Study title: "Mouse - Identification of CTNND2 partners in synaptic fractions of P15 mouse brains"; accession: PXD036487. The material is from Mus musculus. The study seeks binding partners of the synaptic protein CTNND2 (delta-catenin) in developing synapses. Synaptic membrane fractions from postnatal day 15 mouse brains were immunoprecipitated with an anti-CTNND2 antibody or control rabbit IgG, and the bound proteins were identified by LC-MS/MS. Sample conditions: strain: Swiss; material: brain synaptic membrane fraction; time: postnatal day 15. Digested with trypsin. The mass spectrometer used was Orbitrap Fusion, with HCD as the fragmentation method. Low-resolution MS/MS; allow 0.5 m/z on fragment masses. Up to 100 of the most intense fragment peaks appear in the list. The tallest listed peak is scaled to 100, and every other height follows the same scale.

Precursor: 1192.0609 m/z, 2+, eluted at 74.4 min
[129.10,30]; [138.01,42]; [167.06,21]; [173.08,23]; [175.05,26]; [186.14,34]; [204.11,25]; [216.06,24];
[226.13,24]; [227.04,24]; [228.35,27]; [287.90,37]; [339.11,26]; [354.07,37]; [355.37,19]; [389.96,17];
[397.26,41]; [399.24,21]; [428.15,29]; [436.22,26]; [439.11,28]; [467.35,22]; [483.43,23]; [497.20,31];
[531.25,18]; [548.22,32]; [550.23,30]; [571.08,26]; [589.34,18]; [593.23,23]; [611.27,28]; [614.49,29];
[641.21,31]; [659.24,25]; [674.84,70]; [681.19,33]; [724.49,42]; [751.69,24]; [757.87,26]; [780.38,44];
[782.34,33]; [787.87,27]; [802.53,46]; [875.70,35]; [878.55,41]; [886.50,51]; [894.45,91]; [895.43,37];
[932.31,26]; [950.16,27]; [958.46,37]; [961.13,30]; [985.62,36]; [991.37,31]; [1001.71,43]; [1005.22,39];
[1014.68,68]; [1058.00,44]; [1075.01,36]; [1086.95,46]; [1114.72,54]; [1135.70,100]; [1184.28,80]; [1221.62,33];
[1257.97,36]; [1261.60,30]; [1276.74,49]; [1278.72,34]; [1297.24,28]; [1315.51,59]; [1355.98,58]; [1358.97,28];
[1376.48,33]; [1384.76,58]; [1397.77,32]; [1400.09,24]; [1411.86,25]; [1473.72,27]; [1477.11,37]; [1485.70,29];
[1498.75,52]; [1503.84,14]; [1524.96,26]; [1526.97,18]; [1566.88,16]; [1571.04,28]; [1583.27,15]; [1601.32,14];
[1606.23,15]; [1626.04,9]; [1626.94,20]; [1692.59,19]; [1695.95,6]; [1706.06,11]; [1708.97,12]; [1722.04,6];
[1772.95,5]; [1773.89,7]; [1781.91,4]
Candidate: LPQQGSFQIDEFVNTENSSSR
Confidence: secure
Not ruled out: none
Elemental formula: C101H155N29O38 | Precursor error: -0.6 ppm | Share of listed intensity explained: 23% | Bond coverage: 14 of 20 | Protein match: Jouberin (Ahi1, Q8K3E5) | Taxon: Mus musculus | Measured neutral mass: 2382.107 Da
Interpreted peaks: [(175.05, "y1"), (339.11, "b3"), (436.22, "y4"), (467.35, "b4"), (550.23, "y5"), (571.08, "y10 2+"), (593.23, "b6-H2O"), (611.27, "b6"), (780.38, "y7"), (886.50, "b8"), (894.45, "y8"), (895.43, "y8 isotope"), (950.16, "y17-H2O 2+"), (1086.95, "y19 2+"), (1114.72, "b10"), (1135.70, "y20 2+"), (1384.76, "y12"), (1772.95, "y15")]